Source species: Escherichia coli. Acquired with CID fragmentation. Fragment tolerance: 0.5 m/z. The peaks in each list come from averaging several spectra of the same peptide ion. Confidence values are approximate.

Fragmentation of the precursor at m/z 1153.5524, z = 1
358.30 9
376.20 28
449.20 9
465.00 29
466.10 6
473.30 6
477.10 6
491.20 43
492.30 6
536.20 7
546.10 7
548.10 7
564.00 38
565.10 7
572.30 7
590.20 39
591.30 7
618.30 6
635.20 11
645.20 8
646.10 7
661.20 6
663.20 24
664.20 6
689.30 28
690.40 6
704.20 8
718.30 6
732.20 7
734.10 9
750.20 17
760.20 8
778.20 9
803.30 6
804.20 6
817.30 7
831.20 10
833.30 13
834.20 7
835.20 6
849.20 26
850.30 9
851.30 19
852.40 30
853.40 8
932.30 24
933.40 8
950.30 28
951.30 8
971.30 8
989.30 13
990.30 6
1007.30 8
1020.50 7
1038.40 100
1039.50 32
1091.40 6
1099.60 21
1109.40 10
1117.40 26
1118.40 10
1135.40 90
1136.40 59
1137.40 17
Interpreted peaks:
* 376.20 = y4
* 465.00 = b3
* 466.10 = b3 13C
* 491.20 = y5
* 492.30 = y5 13C
* 564.00 = b4
* 565.10 = b4 13C
* 590.20 = y6
* 591.30 = y6 13C
* 635.20 = a5
* 645.20 = b5-H2O
* 663.20 = b5
* 664.20 = b5 13C
* 689.30 = y7
* 690.40 = y7 13C
* 750.20 = a6
* 760.20 = b6-H2O
* 778.20 = b6
* 831.20 = b7-H2O
* 849.20 = b7
* 850.30 = b7 13C
* 852.40 = y8
* 853.40 = y8 13C
* 932.30 = b8-H2O
* 933.40 = b8-H2O 13C
* 950.30 = b8
* 951.30 = b8 13C
* 989.30 = b9-H2O
* 990.30 = b9-H2O 13C
* 1007.30 = b9
* 1038.40 = y9
* 1039.50 = y9 13C
* 1135.40 = precursor-H2O
Peptide: DWYVVDATGK
Probability correct: 99%
Calculated mass: 1152.5451 Da; Source protein: Large ribosomal subunit protein uL13 (rplM, P0AA10); Residues: 14-23; Protein's organism: Escherichia coli